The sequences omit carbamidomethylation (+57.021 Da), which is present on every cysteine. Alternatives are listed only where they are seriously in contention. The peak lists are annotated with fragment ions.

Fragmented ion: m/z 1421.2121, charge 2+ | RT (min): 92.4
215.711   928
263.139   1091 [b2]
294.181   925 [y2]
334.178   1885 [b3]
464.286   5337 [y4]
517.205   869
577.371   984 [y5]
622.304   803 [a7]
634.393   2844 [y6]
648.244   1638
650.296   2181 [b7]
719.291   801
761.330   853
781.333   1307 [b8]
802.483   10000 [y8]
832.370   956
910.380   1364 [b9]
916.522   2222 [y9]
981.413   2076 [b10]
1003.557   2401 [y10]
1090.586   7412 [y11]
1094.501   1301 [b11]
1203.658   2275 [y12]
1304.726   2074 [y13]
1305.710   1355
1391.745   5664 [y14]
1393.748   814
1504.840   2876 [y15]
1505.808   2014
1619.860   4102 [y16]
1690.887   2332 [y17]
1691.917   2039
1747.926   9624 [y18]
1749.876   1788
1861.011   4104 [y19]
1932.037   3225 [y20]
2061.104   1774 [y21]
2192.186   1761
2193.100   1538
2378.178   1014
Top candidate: YVAMGGAMEALGADISTISSNPAGIGLFK (very high, 99%)
Modified residues: none | Calculated monoisotopic mass: 2840.4089 Da | Matched intensity: 82% | Bond coverage: 21 of 28 | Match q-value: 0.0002 | Protein match: Uncharacterized protein (PBR_0146, D8DXW1) | Protein positions: 40-68 | Protein's organism: Segatella baroniae | Observed mass: 2840.410 Da

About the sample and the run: This one is from Segatella baroniae B14. Sample details: strain: B14; material: cells; medium: M2-B. Digest: trypsin. The instrument in this experiment was Q Exactive HF; ions were fragmented by HCD.